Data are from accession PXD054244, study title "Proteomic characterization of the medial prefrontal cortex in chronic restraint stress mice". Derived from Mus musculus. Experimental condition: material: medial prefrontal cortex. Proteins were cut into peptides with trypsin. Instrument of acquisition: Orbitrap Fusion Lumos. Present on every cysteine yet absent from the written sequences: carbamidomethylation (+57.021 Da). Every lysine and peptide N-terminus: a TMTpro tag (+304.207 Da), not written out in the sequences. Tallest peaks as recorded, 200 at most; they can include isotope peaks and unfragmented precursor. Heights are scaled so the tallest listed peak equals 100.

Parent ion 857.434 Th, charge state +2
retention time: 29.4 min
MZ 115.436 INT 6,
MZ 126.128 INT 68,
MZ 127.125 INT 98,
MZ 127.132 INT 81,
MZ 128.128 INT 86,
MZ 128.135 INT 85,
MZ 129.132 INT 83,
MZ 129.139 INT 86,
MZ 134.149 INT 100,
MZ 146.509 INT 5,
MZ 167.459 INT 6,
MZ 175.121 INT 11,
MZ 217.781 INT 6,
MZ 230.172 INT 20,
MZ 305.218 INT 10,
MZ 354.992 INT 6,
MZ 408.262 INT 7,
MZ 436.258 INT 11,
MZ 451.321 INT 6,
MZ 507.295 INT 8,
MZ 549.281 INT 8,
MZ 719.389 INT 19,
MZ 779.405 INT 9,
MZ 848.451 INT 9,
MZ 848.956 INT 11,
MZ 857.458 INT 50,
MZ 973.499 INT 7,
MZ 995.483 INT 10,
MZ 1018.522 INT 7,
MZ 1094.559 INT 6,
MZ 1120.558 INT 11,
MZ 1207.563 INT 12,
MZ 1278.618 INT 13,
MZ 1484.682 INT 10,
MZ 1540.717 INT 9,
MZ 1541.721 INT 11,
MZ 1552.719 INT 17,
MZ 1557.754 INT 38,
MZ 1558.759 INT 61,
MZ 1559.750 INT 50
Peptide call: MASGQSEVAVGMSR (confidence 99%)
Modified residues: only the fixed ones
Chemical formula: C63[13C]7H121N19[15N]2O24S2
Calculated monoisotopic mass: 1712.8510 Da
Bonds covered: 9 of 13
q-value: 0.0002
Species: Mus musculus
Observed mass: 1712.853 Da
Identified fragments: 175.121 -> y1 +R; 549.281 -> y5; 719.389 -> y7 +VA; 848.451 -> y8 +E; 1120.558 -> y11 +GQS; 1207.563 -> y12 +S; 1278.618 -> y13 +A; 436.258 -> b1 +M; 507.295 -> b2 +A; 779.405 -> b5 +SGQ; 995.483 -> b7 +SE; 1094.559 -> b8 +V; 408.262 -> a1; 305.218 -> whole tag; 126.128 -> reporter ion; 127.125 -> reporter ion; 127.132 -> reporter ion; 128.128 -> reporter ion; 128.135 -> reporter ion; 129.132 -> reporter ion; 129.139 -> reporter ion; 134.149 -> reporter ion